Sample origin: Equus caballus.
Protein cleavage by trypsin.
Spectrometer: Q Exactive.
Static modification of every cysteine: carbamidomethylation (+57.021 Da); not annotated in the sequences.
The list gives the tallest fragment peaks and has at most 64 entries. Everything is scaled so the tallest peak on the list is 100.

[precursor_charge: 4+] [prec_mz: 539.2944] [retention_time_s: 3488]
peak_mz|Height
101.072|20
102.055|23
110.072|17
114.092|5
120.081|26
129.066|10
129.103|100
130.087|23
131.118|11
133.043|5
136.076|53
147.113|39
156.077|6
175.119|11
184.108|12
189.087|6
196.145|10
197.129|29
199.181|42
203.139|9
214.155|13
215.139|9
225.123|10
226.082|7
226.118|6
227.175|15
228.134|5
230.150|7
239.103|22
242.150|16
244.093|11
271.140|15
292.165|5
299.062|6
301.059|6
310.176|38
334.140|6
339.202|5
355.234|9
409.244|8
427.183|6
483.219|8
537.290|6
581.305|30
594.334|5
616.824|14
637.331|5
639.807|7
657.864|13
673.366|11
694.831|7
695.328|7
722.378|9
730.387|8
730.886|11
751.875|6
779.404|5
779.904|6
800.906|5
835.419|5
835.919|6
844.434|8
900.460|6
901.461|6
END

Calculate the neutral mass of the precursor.
2153.148 Da, calculated as (m/z − 1.00728) × 4.

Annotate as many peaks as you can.
147.113 is y1 | 310.176 is y2 | 409.244 is y3 | 537.290 is y8++ | 657.864 is y11++ | 722.378 is y12++ | 779.404 is y13++ | 900.460 is y15++ | 227.175 is b2 | 355.234 is b3 | 129.103 is y1-H2O | 130.087 is y1-NH3 | 292.165 is y2-H2O | 835.419 is y14-NH3++ | 199.181 is a2 | 242.150 is int(GAI) | 101.072 is Imm-Q | 102.055 is Imm-E | 110.072 is Imm-H | 136.076 is Imm-Y | 779.904 is y13++ M+1 | 835.919 is y14-NH3++ M+1

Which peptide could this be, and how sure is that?
ILQIENEGAIHREEIVYK (prob. 99%)

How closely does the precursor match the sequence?
+0.2 ppm, based on a calculated m/z of 539.2943.

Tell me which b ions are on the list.
b2 and b3.

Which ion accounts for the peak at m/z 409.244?
The signal at m/z 409.244 corresponds to y3, namely the last 3 residues (VYK), charge 1+.